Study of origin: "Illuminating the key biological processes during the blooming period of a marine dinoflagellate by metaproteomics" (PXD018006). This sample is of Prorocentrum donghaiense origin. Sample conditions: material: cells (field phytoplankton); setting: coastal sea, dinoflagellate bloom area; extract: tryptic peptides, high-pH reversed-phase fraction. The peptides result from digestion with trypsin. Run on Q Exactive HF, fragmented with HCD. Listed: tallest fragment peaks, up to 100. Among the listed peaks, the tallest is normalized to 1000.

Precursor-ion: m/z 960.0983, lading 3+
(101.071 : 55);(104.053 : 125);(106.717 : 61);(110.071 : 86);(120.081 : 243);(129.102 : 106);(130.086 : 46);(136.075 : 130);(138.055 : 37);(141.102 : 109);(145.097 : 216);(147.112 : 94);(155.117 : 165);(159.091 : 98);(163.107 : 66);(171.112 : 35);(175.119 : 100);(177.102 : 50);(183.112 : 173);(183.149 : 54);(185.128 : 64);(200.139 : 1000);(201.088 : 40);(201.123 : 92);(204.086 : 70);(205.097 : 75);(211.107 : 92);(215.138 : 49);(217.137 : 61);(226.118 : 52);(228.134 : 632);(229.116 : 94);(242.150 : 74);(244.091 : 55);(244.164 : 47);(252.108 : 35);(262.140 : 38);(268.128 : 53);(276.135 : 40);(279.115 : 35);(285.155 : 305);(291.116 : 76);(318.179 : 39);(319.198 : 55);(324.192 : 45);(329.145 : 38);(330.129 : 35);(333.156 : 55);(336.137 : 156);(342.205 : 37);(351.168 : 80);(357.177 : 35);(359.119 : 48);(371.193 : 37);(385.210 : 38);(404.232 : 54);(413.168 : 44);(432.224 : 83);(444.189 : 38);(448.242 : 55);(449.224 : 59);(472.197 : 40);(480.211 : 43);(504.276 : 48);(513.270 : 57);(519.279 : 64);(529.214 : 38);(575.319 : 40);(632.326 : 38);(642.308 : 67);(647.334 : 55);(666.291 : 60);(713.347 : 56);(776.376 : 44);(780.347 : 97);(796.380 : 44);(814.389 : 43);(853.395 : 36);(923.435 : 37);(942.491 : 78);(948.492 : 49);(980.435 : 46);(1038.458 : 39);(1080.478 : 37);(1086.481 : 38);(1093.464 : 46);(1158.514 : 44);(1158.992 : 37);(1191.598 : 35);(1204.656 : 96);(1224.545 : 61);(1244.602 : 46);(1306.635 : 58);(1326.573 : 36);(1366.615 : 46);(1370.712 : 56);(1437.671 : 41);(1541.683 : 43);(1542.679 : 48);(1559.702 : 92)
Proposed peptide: NIGFMLQDDVADGPYYRQEWEGM[Oxidation]K - fairly confident
Theoretical neutral mass: 2877.2738 Da | Mass error: -0.3 ppm | Backbone bonds with an ion: 10 of 23 | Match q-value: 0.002
Peaks accounted for:
- a2, 200.139
- b2, 228.134
- b3, 285.155
- F immonium, 120.081
- int(GFM), 336.137
- Y immonium, 136.075
- M immonium, 104.053
- y1-H2O, 129.102
- W immonium, 159.091
- y12^2+, 780.347
- y1, 147.112
- y12, 1559.702
- b2-NH3, 211.107
- b4, 432.224
- y3, 351.168
- int(GF), 205.097
- int(LQ), 242.150
- y9-H2O, 1224.545
- y5, 666.291
- int(IGFM), 449.224
- int(QD), 244.091
- y3-H2O, 333.156
- Q immonium, 101.071
- a4, 404.232
- b3-NH3, 268.128
- int(GF-CO), 177.102
- y12-NH3, 1542.679
- int(QDD), 359.119
- y1-NH3, 130.086
- y16^2+, 980.435
- y18-NH3^2+, 1093.464
- y19^2+, 1158.514
- y4, 480.211
- y12-H2O, 1541.683
- y2-H2O, 276.135
- int(IGF), 318.179
- int(QEW), 444.189
- int(LQD), 357.177
- int(IG), 171.112
- int(DDV), 330.129
- int(FM), 279.115